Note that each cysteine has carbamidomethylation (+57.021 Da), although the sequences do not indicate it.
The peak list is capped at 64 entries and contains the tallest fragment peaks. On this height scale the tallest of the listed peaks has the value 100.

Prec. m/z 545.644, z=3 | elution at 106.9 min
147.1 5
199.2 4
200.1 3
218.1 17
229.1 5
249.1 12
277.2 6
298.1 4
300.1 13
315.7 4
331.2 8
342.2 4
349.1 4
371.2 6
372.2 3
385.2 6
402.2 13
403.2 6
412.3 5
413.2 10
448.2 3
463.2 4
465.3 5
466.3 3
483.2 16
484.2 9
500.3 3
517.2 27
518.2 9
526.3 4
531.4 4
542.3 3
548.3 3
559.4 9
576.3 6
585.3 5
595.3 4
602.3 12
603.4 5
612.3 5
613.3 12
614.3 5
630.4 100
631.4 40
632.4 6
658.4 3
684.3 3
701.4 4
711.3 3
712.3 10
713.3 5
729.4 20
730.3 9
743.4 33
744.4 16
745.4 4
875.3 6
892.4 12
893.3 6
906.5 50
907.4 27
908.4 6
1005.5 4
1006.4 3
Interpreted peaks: 147.1 y1; 218.1 y2; 331.2 y3; 385.2 y4-NH3; 402.2 y4; 465.3 b5-H2O; 483.2 b5; 500.3 y5-NH3; 517.2 y5; 518.2 y5 M+1; 602.3 a6; 613.3 b6-NH3 or y6-NH3; 630.4 y6; 631.4 y6 M+1; 711.3 b7-H2O; 712.3 b7-NH3; 713.3 b7-NH3 M+1; 729.4 b7; 730.3 b7 M+1; 743.4 y7; 744.4 y7 M+1; 892.4 b8; 893.3 b8 M+1; 906.5 y8; 907.4 y8 M+1
Candidate peptides:
- APLSNFVYLLDAIAK: 99%
Elemental formula: C78H123N17O21
Monoisotopic mass: 1633.9079 Da
Cleavages seen: 9 of 14
Order taken from the database: A1-N5, F6-V7

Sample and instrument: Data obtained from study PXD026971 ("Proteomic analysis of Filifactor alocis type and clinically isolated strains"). Derived from Filifactor alocis. Sample conditions: material: cells; medium: fastidious anaerobe agar; time: 3 days; extract: tryptic digest (PreOmics iST). Digestion: trypsin. Instrument: Orbitrap Fusion (fragmentation by HCD). Expect fragment mass errors of up to 0.5 m/z.